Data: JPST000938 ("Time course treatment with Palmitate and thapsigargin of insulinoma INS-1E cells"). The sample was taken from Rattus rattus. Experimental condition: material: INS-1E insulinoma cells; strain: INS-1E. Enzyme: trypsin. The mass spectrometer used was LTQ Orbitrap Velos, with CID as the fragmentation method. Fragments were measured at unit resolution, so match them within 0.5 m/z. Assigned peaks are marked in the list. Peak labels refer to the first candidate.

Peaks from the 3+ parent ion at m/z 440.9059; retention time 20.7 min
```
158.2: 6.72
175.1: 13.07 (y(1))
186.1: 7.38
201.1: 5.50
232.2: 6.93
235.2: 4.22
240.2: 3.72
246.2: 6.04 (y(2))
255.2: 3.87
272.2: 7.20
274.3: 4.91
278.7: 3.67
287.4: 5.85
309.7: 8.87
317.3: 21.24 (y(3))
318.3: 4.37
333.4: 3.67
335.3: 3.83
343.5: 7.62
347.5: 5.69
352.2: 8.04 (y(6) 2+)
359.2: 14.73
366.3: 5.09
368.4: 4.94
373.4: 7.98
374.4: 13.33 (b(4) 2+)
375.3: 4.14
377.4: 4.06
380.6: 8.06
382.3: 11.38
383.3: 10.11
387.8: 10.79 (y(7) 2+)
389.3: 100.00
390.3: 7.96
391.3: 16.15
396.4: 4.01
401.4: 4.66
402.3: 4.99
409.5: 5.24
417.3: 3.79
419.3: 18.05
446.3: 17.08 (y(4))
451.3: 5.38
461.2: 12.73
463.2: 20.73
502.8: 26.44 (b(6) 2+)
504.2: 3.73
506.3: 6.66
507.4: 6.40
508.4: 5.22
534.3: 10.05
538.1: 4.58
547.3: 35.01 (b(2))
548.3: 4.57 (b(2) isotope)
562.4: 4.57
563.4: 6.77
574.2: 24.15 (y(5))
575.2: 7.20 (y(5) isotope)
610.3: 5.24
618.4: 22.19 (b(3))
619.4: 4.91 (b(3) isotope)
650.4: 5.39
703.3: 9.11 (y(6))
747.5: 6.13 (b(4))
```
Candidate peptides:
- [iTRAQ8plex]-ELAEQEAAR, 99%
Bond coverage: 7 of 8; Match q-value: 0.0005; Measured neutral mass: 1319.696 Da